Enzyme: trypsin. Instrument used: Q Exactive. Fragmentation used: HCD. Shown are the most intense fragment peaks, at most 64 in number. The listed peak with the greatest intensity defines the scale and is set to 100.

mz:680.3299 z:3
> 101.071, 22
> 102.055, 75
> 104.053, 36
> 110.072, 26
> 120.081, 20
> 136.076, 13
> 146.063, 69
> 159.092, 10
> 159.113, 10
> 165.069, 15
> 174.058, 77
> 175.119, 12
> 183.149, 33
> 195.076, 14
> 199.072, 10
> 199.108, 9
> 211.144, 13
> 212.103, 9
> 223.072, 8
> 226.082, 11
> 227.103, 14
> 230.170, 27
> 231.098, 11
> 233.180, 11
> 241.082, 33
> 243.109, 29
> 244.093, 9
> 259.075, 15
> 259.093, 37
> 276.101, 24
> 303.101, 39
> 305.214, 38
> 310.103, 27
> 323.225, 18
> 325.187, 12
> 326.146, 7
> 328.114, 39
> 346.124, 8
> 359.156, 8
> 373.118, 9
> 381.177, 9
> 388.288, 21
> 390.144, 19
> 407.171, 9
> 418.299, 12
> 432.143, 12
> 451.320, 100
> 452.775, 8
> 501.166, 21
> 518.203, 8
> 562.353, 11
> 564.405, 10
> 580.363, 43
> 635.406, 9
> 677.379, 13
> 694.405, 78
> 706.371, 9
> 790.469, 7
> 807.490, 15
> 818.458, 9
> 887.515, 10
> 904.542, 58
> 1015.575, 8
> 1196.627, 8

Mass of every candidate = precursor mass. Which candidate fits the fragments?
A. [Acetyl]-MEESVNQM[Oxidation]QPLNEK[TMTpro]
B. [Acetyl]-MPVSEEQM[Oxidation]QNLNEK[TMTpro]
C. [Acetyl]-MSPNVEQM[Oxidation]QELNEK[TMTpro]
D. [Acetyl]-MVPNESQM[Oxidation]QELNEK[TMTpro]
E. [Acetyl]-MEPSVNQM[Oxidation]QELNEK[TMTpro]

A; [Acetyl]-MEESVNQM[Oxidation]QPLNEK[TMTpro].

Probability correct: 0.99
Peak labels:
101.071,Imm-Q
102.055,Imm-E
104.053,Imm-M
146.063,a1
174.058,b1
183.149,PL-CO internal
211.144,PL internal
226.082,NE-H2O internal
231.098,EE-CO internal
241.082,EE-H2O internal
243.109,NQ internal
244.093,NE internal
259.093,EE internal
276.101,QM[Oxidation] internal
303.101,b2
305.214,cleaved tag
325.187,PLN internal
328.114,EES-H2O internal
346.124,EES internal
390.144,NQM[Oxidation] internal
432.143,b3
451.320,y1
452.775,y5(2+)
501.166,b4-H2O
518.203,NQM[Oxidation]Q internal
562.353,y2-H2O
580.363,y2
677.379,y3-NH3
694.405,y3
790.469,y4-NH3
807.490,y4
887.515,y5-NH3
904.542,y5
1015.575,y6-NH3